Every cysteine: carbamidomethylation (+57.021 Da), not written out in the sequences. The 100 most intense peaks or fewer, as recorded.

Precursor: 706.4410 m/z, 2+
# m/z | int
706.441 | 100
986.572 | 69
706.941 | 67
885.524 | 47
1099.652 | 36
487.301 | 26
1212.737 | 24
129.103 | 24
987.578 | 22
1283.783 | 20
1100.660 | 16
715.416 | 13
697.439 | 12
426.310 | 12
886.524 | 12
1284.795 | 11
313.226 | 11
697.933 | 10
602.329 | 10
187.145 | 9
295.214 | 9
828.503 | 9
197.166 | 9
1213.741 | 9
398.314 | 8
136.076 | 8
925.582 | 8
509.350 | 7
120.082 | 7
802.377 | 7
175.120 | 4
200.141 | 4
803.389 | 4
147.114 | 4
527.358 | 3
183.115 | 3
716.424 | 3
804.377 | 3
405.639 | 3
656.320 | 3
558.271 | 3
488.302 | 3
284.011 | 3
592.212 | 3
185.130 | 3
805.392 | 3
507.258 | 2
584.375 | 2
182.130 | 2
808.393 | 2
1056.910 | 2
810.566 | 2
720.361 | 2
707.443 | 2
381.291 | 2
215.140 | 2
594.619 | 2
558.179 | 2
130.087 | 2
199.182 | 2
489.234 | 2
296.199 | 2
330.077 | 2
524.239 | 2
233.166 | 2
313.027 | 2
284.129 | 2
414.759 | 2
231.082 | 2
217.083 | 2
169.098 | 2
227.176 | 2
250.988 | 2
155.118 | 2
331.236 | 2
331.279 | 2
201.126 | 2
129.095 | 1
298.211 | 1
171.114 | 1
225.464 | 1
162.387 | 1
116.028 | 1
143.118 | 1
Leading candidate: KALLTGLLDLQAR [almost certain]
Modifications: none
Formula: C63H114N18O18
Error: +8.2 ppm
Protein match: 4-aminobutyrate aminotransferase, mitochondrial (ABAT, P80404)
Location: 413-425
Order not fixed by the main ion series: L10-A12
Fragment assignments: [(175.120, "y(1) +R"), (487.301, "y(4) +LQA"), (602.329, "y(5) +D"), (715.416, "y(6) +L"), (828.503, "y(7) +L"), (414.759, "y(7)^2"), (885.524, "y(8) +G"), (986.572, "y(9) +T"), (1099.652, "y(10) +L"), (1212.737, "y(11) +L"), (1283.783, "y(12) +A"), (200.141, "b(2) +KA"), (313.226, "b(3) +L"), (426.310, "b(4) +L"), (527.358, "b(5) +T"), (584.375, "b(6) +G"), (925.582, "b(9) +LLD"), (182.130, "b(2)-H2O"), (183.115, "b(2)-NH3"), (295.214, "b(3)-H2O"), (296.199, "b(3)-NH3"), (509.350, "b(5)-H2O"), (398.314, "a(4)"), (697.439, "precursor-H2O^2"), (706.441, "precursor^2"), (143.118, "internal-GL-CO"), (171.114, "internal-GL"), (185.130, "internal-AL"), (187.145, "internal-LT-CO"), (199.182, "internal-LL-CO"), (215.140, "internal-LT"), (227.176, "internal-LL"), (488.302, "y(4)+i"), (706.941, "precursor^2+i"), (707.443, "precursor^2+2i"), (716.424, "y(6)+i"), (886.524, "y(8)+i"), (987.578, "y(9)+i"), (1100.660, "y(10)+i"), (1213.741, "y(11)+i"), (1284.795, "y(12)+i")]

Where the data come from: The biological material was derived from Homo sapiens. Fragmentation: HCD.